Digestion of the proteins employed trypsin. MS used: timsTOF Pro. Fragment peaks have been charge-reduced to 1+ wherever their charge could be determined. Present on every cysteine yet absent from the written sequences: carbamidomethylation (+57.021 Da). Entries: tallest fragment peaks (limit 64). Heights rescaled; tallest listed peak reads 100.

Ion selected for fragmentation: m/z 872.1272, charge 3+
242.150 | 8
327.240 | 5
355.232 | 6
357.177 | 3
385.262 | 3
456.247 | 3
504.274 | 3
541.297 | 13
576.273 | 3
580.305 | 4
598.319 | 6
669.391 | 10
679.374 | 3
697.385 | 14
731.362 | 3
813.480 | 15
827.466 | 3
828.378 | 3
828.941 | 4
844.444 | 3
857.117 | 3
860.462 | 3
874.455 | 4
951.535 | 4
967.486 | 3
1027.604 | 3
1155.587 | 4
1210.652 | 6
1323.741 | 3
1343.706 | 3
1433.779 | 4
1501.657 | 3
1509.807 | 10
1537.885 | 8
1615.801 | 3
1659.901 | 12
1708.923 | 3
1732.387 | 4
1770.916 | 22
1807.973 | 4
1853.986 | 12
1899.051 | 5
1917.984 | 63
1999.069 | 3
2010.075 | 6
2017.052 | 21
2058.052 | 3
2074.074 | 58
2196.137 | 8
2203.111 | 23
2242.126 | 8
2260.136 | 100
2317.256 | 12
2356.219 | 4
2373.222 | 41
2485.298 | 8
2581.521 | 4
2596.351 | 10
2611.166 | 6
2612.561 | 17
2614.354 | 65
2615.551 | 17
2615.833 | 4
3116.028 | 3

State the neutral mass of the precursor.
From (m/z − 1.00728) × 3 we get 2613.360 Da.

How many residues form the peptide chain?
Residue count: 24.

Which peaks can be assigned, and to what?
504.274 [y4]; 813.480 [y7 +PVL]; 1210.652 [y10 +LM[+15.9949]H]; 1323.741 [y11 +L]; 1509.807 [y13 +GE]; 828.941 [y14^2 +F]; 1770.916 [y15 +N]; 1917.984 [y16 +F]; 2017.052 [y17 +V]; 2074.074 [y18 +G]; 2203.111 [y19 +E]; 2260.136 [y20 +G]; 2373.222 [y21 +L]; 242.150 [b3 +AGL]; 355.232 [b4 +L]; 541.297 [b6 +GE]; 598.319 [b7 +G]; 697.385 [b8 +V]; 1853.986 [y16-CH4SO]; 2010.075 [y18-CH4SO]; 2196.137 [y20-CH4SO]; 2242.126 [y20-H2O]; 580.305 [b7-H2O]; 679.374 [b8-H2O]; 327.240 [a4]; 669.391 [a8]; 2614.354 [p]; 357.177 [int. LGEG]

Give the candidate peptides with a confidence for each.
AGLLGEGVFNFGELLM[+15.9949]HPVLESLR
ID confidence: 98%

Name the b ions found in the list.
b3, b4, b6, b7 and b8.

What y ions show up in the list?
y4, y7, y10, y11, y13, y14, y15, y16, y17, y18, y19, y20 and y21.